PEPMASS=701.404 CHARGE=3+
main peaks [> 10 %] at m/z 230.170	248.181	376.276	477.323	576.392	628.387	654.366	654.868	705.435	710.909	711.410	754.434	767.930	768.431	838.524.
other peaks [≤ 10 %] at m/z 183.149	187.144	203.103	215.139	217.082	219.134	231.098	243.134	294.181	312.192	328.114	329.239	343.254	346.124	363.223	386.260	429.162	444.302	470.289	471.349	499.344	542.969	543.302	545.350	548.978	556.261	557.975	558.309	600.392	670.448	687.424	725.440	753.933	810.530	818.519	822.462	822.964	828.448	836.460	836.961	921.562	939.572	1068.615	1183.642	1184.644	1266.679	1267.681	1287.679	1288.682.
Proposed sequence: [TMT6plex]-VGLEPITEDTLEVTK[TMT6plex]
Estimated probability: 99%
Alternatives: none close
Mods: a TMT 6/10/11-plex tag on the N-terminus and a TMT 6/10/11-plex tag on K15
Annotated peaks:
- 376.276: y1
- 477.323: y2
- 576.392: y3
- 705.435: y4
- 818.519: y5
- 329.239: b1
- 386.260: b2
- 499.344: b3
- 628.387: b4
- 725.440: b5
- 838.524: b6
- 939.572: b7
- 1068.615: b8
- 1183.642: b9
- 687.424: y4-H2O
- 921.562: b7-H2O
- 1266.679: b10-H2O
- 471.349: a3
- 600.392: a4
- 810.530: a6
- 294.181: int(PIT-H2O)
- 312.192: int(PIT)
- 328.114: int(TED-H2O)
- 346.124: int(TED)
- 556.261: int(PITED)
- 230.170: intact tag
- 1184.644: b9+i
- 1267.681: b10-H2O+i

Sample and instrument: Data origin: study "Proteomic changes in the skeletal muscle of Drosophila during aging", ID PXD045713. The specimen is from Drosophila melanogaster. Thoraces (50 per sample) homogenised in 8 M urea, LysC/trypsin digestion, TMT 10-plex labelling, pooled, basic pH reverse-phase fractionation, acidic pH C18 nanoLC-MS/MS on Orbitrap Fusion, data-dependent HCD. Recorded for this sample: run type: fraction series; strain: w1118; material: thorax (skeletal muscle), male; mixed conditions: age 1 week and 8 weeks; fraction: 12. The digestion used trypsin. Fragmentation by HCD; spectra measured on Orbitrap Fusion.